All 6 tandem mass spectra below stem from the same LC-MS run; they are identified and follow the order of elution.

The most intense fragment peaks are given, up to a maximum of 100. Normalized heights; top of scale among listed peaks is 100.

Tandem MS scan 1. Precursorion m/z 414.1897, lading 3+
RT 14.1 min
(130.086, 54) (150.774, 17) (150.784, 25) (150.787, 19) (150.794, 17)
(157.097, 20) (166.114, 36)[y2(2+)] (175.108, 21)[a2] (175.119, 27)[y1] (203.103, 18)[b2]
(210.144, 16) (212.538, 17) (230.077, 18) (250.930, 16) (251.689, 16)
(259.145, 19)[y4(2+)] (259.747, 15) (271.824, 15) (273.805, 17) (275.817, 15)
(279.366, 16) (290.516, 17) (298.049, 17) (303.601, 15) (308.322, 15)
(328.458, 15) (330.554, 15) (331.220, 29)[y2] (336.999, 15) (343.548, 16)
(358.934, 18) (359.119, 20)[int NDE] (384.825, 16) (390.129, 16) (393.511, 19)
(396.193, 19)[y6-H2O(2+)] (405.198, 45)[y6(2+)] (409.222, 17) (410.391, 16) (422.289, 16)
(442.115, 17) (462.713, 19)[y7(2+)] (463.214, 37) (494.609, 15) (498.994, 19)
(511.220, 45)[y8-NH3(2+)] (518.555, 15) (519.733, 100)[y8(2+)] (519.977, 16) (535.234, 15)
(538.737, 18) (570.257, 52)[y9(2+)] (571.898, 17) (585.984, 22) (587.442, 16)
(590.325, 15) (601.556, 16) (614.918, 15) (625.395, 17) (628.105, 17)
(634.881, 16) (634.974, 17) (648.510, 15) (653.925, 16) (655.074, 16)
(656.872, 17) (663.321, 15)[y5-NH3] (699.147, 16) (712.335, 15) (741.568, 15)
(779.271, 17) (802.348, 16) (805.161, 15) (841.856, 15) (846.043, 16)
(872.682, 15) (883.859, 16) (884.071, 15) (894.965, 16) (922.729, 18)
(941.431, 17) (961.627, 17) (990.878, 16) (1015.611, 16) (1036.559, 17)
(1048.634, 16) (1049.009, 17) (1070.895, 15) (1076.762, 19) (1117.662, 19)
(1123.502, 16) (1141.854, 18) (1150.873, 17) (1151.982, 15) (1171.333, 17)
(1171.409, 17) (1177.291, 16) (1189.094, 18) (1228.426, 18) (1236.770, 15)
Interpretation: TTNDEYADRR
Estimated probability: 99%

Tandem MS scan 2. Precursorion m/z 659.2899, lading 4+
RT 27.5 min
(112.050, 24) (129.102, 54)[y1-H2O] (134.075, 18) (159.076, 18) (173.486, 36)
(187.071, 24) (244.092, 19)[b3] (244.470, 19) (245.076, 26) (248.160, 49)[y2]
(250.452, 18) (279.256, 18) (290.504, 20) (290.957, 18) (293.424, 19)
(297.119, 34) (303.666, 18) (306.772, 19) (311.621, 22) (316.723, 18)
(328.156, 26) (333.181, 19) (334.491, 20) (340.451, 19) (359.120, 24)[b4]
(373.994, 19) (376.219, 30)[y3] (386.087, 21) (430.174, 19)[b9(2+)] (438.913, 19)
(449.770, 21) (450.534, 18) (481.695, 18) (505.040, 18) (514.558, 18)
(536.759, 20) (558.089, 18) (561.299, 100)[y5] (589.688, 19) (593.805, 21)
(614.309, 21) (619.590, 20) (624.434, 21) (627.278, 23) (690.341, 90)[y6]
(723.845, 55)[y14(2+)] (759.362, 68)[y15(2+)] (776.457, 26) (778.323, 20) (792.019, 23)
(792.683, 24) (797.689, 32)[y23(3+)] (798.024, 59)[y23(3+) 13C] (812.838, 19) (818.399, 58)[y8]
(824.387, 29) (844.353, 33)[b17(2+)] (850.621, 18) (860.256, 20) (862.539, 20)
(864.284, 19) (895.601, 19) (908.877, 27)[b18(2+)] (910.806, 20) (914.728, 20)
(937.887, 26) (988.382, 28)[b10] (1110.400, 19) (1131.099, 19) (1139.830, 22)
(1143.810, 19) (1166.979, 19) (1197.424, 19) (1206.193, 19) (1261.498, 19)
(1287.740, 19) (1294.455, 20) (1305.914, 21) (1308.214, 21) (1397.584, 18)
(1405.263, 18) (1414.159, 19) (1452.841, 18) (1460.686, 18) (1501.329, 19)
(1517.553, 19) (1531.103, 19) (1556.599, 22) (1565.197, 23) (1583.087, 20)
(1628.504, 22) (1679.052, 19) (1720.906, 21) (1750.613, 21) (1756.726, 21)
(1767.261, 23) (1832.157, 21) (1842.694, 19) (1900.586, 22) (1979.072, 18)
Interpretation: GGEDGEKADEEAAKDQGEGAEGQQTK
Estimated probability: 90%

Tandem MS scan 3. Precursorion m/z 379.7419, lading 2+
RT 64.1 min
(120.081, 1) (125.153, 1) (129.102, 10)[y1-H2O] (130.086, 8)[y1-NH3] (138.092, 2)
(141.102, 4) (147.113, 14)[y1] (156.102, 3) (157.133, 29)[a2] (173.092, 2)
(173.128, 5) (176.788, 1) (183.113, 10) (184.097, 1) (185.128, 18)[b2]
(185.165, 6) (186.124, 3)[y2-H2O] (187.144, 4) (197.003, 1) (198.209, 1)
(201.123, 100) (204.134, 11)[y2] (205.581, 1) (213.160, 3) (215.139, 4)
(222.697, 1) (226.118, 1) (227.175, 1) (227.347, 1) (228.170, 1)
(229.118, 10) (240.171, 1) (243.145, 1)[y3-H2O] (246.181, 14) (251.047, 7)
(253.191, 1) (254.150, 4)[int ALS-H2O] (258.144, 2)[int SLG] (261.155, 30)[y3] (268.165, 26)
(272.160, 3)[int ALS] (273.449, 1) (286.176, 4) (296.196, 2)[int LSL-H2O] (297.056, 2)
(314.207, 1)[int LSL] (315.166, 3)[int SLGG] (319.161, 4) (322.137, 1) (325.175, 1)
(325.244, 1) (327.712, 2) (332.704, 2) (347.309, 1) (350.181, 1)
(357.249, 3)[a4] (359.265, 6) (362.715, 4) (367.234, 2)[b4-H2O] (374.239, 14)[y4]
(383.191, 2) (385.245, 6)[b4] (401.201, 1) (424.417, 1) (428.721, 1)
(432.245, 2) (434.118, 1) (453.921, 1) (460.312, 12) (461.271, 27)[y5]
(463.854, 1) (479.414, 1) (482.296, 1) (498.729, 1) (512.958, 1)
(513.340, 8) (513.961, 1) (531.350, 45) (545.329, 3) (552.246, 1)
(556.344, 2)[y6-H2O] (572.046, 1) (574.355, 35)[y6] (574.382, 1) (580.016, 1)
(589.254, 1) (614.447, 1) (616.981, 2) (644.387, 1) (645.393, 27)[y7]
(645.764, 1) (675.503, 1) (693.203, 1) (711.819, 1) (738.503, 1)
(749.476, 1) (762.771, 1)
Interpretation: LALSLGGK
Estimated probability: 99%

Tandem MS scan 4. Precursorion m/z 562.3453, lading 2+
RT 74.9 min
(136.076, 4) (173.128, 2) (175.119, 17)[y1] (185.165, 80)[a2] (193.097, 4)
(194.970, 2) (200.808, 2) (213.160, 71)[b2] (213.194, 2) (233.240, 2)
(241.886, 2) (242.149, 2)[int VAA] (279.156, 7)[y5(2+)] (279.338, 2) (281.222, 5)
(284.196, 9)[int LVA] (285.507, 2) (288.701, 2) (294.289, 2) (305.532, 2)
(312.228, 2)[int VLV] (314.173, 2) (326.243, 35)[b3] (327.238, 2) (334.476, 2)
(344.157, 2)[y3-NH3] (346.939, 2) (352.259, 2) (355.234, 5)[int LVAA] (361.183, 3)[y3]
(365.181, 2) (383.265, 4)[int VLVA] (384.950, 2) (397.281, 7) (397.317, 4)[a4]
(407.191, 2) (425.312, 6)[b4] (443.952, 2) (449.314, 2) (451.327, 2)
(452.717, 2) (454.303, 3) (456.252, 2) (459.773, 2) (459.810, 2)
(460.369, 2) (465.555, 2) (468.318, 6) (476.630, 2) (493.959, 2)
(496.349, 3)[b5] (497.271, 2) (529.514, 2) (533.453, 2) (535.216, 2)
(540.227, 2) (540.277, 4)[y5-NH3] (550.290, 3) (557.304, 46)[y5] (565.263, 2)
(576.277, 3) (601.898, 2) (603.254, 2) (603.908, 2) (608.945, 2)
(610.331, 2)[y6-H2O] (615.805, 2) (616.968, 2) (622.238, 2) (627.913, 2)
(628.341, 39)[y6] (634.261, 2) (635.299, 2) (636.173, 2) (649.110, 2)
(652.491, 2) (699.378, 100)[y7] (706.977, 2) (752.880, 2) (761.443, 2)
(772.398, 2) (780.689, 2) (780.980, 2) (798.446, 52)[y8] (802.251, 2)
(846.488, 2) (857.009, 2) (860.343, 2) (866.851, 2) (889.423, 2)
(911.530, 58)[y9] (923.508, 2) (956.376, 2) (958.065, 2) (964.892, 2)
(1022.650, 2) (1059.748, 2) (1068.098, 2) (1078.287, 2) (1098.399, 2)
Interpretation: LVLVAAPVADR
Estimated probability: 99%

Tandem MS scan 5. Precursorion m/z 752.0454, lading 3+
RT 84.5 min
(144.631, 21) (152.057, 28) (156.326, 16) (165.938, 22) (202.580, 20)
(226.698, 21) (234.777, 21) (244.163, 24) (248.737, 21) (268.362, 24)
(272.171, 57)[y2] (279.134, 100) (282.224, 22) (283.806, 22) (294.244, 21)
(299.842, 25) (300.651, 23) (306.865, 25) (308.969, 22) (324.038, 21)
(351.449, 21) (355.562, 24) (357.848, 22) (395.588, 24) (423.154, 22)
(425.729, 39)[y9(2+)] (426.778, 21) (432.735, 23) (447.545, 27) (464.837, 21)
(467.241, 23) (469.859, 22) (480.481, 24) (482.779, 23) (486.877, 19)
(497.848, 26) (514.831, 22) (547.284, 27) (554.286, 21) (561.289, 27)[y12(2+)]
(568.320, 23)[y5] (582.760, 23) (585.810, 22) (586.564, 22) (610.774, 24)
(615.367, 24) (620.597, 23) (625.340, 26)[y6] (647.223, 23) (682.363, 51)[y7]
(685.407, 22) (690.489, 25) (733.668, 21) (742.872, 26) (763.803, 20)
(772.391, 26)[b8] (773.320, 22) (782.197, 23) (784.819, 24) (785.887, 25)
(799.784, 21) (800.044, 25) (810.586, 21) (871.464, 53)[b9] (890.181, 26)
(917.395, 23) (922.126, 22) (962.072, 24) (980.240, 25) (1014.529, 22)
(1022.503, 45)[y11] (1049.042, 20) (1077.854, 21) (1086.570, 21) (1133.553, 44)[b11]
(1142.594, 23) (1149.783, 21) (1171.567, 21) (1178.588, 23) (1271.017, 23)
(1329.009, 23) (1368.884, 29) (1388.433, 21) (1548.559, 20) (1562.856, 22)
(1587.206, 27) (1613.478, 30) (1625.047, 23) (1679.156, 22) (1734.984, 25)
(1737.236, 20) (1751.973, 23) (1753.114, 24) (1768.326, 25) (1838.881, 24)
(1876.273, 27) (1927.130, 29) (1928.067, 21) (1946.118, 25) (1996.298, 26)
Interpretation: RTGGLADTVFDVDGPAGGPAQPR
Estimated probability: 90%

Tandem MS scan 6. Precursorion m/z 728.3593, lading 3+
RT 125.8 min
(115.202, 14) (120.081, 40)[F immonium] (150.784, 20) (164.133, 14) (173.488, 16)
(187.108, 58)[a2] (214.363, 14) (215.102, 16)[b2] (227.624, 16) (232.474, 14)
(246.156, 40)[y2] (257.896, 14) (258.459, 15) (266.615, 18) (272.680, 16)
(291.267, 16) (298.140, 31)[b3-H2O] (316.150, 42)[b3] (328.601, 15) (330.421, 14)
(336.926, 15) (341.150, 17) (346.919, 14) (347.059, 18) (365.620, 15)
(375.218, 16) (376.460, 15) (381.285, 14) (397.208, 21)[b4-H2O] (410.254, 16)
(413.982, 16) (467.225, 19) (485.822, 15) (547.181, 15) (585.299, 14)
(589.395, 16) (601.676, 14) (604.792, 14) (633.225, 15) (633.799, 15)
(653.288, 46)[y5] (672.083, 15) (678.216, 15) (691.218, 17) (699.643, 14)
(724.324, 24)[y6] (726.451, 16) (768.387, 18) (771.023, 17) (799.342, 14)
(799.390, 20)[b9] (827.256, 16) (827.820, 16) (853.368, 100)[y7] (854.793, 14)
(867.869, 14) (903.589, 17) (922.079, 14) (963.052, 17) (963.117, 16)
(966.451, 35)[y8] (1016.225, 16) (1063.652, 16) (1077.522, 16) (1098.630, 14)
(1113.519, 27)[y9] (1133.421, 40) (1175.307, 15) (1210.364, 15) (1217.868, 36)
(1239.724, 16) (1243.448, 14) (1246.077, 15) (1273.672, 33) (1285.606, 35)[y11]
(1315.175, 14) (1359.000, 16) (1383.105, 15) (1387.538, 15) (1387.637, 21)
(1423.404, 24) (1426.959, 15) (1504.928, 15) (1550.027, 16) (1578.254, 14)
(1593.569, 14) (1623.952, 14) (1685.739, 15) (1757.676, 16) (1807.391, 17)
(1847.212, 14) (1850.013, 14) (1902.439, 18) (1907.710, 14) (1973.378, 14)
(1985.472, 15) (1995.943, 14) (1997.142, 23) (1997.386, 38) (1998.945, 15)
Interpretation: DVTVGAANAVTAFIEAYEDAR
Estimated probability: 99%

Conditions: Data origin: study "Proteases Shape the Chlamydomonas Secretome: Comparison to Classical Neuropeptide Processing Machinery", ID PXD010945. The specimen is from Chlamydomonas reinhardtii. The sample: material: soluble secretome of mating gametes; extract: SDS-PAGE gel slice, tryptic digest. The protein sample was treated with trypsin for digestion. For these measurements the instrument was Orbitrap Fusion.